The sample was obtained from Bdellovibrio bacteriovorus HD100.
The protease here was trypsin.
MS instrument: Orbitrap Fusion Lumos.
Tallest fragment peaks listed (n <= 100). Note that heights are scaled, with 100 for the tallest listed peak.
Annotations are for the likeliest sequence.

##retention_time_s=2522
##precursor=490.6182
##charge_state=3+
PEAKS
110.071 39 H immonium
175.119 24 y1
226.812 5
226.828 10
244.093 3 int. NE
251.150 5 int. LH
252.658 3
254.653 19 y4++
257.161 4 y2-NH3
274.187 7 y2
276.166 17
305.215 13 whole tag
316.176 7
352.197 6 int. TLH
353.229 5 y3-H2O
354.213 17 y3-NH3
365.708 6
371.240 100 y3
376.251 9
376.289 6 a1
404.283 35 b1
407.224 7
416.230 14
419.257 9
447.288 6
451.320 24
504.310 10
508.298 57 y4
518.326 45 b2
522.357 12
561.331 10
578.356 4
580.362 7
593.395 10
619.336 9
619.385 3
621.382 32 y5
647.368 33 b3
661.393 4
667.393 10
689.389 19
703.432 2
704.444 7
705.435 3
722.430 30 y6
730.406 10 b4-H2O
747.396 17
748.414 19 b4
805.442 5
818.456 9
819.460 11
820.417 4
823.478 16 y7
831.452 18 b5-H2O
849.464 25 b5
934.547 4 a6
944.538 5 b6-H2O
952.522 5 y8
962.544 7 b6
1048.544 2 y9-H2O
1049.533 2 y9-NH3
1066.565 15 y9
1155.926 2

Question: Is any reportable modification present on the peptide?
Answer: Yes, this peptide has a TMTpro tag on the N-terminus.

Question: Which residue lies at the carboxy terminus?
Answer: Arginine (R)

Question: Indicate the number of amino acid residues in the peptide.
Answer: Peptide length = 10 residues.

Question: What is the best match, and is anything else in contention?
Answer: [TMTpro]-VNETTLHPVR
Conf.: confident, 99%

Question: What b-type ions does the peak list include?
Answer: b1, b2, b3, b4, b5 and b6.

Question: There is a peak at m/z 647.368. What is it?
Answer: What appears at m/z 647.368 is b3, namely the first 3 residues (VNE), charge 1+.

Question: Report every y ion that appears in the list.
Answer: y1, y2, y3, y4, y5, y6, y7, y8 and y9.